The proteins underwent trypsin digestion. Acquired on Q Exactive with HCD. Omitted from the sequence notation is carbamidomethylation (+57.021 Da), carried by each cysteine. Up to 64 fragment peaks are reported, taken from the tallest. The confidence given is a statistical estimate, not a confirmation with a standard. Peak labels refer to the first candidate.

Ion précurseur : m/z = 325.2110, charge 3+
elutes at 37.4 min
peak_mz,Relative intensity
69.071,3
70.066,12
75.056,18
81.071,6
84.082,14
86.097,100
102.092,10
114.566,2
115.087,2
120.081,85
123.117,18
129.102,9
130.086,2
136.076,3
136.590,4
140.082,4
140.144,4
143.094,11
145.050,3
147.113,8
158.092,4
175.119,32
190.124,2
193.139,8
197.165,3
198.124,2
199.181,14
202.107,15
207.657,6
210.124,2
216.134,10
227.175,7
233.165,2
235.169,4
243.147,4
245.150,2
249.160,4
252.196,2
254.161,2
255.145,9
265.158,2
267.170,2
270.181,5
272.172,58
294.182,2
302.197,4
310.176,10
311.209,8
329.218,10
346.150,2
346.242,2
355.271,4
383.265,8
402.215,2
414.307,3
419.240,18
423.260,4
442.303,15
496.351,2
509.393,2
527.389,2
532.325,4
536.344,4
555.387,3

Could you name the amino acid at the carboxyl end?
R (arginine).

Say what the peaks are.
175.119 y1; 272.172 y2; 136.590 y2²⁺; 419.240 y3; 210.124 y3²⁺; 532.325 y4; 216.134 b2; 329.218 b3; 442.303 b4; 555.387 b5; 158.092 y1-NH3; 254.161 y2-H2O; 255.145 y2-NH3; 402.215 y3-NH3; 198.124 b2-H2O; 311.209 b3-H2O; 414.307 a4; 527.389 a5; 199.181 int. LI-CO; 227.175 int. LI; 355.271 int. KLI; 70.066 imm. P; 84.082 imm. K-NH3; 86.097 imm. L/I; 120.081 imm. F

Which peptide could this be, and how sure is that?
1. SKLILFPR (0.99)

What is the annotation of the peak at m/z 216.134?
That peak, m/z 216.134, is b2: the first 2 residues (SK), charge 1+.

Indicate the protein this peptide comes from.
Large ribosomal subunit protein eL13 (RPL13, P26373), residues 122 to 129.

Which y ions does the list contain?
y1, y2, y3 and y4.